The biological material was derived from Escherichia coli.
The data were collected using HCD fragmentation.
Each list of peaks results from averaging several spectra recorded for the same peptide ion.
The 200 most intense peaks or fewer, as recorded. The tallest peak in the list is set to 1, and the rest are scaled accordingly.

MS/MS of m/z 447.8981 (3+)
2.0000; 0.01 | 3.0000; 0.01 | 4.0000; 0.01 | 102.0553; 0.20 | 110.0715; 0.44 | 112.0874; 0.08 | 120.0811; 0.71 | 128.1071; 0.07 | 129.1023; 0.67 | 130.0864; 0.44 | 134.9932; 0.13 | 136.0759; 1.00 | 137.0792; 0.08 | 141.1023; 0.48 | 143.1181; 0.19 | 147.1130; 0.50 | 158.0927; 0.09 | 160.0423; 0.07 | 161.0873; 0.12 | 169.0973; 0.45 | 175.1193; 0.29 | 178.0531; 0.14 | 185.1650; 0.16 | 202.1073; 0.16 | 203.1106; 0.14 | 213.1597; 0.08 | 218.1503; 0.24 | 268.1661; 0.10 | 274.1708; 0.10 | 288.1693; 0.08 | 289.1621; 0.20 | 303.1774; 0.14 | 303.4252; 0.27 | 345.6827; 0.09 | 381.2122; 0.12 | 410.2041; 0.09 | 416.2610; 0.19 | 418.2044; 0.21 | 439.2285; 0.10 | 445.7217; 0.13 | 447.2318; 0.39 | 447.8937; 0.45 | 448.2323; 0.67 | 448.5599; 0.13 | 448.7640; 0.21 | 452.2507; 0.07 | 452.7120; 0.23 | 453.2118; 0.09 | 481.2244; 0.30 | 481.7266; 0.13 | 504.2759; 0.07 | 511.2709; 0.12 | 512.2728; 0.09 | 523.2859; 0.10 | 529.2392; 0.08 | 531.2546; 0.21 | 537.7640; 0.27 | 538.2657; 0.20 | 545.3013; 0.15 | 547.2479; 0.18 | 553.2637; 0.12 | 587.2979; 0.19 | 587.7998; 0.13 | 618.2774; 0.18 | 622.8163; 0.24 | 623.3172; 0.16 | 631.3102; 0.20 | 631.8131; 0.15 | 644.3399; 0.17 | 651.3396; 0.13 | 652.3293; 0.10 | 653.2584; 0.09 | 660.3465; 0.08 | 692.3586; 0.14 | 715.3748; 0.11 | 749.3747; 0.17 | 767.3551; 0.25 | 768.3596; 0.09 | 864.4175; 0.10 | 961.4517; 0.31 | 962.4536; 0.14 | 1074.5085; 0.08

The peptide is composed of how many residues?
13 residues long.

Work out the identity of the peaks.
  102.06 Imm-E
  110.07 Imm-H
  129.10 y1-H2O
  130.09 y1-NH3
  136.08 Imm-Y
  137.08 Imm-Y isotope
  141.10 a2
  147.11 y1
  169.10 b2
  185.17 internal VL-CO
  213.16 internal VL
  218.15 y2
  268.17 b3
  288.17 b6++
  345.68 b7++
  381.21 y3
  410.20 b8++
  445.72 b9++
  447.89 precursor+++
  448.23 precursor+++ isotope
  448.56 precursor+++ 2nd isotope
  452.25 y4
  452.71 y8++
  453.21 y8++ isotope
  523.29 y5
  537.76 y10++
  538.27 y10++ isotope
  587.30 y11++
  587.80 y11++ isotope
  622.82 y12++
  623.32 y12++ isotope
  652.33 y6
  767.36 y7
  768.36 y7 isotope
  1074.51 y10

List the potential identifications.
PAVLGHDEAAYAK, probability 0.99

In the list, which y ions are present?
y1, y2, y3, y4, y5, y6, y7, y8, y10, y11 and y12.

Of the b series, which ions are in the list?
b2, b3, b6, b7, b8 and b9.